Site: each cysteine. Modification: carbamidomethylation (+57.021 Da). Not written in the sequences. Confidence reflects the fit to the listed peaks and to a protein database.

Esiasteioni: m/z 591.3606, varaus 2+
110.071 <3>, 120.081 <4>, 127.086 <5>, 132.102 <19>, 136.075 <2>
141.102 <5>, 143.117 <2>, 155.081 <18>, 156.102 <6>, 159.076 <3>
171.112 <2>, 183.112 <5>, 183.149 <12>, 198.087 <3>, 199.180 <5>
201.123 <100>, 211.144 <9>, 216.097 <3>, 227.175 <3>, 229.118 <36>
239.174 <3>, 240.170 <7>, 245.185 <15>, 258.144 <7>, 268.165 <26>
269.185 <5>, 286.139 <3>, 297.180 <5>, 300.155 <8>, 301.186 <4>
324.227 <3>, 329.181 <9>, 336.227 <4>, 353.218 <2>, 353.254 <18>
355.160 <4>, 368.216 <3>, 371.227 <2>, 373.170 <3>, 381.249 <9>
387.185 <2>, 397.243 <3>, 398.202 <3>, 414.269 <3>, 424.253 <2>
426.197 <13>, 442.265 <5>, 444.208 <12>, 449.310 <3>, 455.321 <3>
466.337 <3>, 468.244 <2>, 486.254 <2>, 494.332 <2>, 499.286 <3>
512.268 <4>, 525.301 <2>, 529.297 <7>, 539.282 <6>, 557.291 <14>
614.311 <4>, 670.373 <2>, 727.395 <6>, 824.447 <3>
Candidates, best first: {"DIASGLIGPLIL": "secure, 98%"}
Modified residues: none
Molecular formula: C55H96N12O16
Calculated mass: 1180.7067 Da
Mass error: -0.1 ppm
Backbone bonds with an ion: 10 of 11
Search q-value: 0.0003
Peptide ends: one end was not made by the enzyme
Order taken from the database: D1-I2
Matched peaks: 132.102 (y1); 245.185 (y2); 455.321 (y4); 229.118 (b2); 300.155 (b3); 387.185 (b4); 444.208 (b5); 557.291 (b6); 670.373 (b7); 727.395 (b8); 824.447 (b9); 227.175 (y2-18); 426.197 (b5-18); 539.282 (b6-18); 201.123 (a2); 529.297 (a6); 127.086 (int. GP-28); 143.117 (int. GL-28); 155.081 (int. GP); 159.076 (int. AS); 171.112 (int. GL); 183.149 (int. PL-28); 198.087 (int. ASG-18); 211.144 (int. PL); 216.097 (int. ASG); 258.144 (int. SGL); 268.165 (int. IGP); 324.227 (int. PLI); 329.181 (int. IASG); 371.227 (int. SGLI); 381.249 (int. LIGP)

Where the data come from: Species: Rattus norvegicus. Recorded for this sample: method: nanoLC-MS/MS, data-dependent acquisition, label-free. The digest was prepared with trypsin.